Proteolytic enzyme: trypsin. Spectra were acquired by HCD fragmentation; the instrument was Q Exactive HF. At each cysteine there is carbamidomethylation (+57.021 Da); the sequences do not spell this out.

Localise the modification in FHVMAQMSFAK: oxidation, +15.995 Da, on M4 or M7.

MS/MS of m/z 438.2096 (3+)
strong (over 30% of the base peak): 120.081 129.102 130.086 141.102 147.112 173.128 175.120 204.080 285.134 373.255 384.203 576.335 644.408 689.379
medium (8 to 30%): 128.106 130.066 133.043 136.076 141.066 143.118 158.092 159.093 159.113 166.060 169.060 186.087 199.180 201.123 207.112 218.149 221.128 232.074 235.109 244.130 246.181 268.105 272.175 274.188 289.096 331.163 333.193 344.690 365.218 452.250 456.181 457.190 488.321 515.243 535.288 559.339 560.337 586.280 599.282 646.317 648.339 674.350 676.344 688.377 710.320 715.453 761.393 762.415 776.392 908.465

The modification resides on M7; written in full, FHVMAQM[+15.9949]SFAK. ion(s): b4 at 515.243, b5 at 586.280 and y5 at 599.282 | fits: M7 | does not fit: M4.

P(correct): 0.99
What each peak is: y1 (147.112) | y2 (218.149) | y3 (365.218) | y4 (452.250) | y5 (599.282) | b2 (285.134) | b3 (384.203) | b4 (515.243) | b5 (586.280) | y1-H2O (129.102) | y1-NH3 (130.086) | y2-NH3 (201.123) | y5-CH4SO (535.288) | y6-NH3 (710.320) | imm(F) (120.081)